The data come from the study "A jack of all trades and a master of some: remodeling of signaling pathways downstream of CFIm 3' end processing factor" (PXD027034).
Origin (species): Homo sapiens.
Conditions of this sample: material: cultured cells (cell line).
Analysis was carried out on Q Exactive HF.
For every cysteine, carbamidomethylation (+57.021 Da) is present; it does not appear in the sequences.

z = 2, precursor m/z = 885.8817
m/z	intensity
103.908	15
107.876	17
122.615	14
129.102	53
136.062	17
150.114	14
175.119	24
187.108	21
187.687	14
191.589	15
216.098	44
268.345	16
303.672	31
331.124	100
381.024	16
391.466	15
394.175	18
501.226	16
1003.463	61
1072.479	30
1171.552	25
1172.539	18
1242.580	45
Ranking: unassigned
Observed mass: 1769.749 Da